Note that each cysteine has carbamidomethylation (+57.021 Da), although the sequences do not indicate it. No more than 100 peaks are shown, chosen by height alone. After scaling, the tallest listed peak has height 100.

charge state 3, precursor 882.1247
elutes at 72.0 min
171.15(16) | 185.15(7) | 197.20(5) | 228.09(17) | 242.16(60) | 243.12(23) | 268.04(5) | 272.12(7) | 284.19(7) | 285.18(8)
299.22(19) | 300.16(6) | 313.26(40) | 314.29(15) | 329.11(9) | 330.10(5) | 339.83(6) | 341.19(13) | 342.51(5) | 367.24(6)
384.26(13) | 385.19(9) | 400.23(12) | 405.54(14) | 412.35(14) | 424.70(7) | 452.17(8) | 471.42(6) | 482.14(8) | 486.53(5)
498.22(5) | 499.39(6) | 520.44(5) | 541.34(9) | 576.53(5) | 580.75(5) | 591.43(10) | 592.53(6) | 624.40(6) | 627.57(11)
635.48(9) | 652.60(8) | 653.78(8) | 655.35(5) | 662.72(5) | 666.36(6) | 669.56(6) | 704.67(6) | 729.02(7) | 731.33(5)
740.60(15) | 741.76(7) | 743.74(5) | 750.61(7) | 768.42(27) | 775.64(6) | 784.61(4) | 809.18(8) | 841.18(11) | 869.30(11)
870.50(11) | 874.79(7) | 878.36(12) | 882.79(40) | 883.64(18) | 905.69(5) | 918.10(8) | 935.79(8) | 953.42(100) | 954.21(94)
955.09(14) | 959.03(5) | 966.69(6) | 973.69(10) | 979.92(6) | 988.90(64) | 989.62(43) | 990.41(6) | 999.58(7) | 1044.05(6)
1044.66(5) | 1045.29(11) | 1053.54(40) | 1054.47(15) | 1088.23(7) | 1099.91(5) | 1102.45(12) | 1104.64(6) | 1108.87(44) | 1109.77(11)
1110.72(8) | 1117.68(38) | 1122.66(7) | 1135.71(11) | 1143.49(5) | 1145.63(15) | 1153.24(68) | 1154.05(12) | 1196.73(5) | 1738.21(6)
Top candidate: IGAVAQEAPAGPETLHEVVLAADTER (prob. 99%)
Mods: none
Formula: C114H186N32O40
Calculated monoisotopic mass: 2643.3504 Da
Explained intensity: 29%
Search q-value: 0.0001
Measured neutral mass: 2643.352 Da
Residues whose order the peaks leave open: I1-G2, Q6-E7, P9-A10, G11-H16, L20-A21, D23-R26
Peak identities: b2 171.15; b3 242.16; a4 313.26; b4 341.19; a5 384.26; b5 412.35; y4 520.44; y5 591.43; b7 669.56; b8 740.60; b8 13C 741.76; y7 775.64; y16 2+ 869.30; b19 2+ 935.79; y18 2+ 953.42; y9 973.69; y19 2+ 988.90; y10 1102.45

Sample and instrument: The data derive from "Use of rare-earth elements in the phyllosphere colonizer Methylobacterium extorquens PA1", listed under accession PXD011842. The specimen is from Methylorubrum extorquens PA1. Sample conditions: strain: PA1; material: bacterial cells. Proteins were subjected to digestion with trypsin. Run on Orbitrap Fusion, fragmented with HCD. Fragment masses are of low resolution, good to about 0.5 m/z.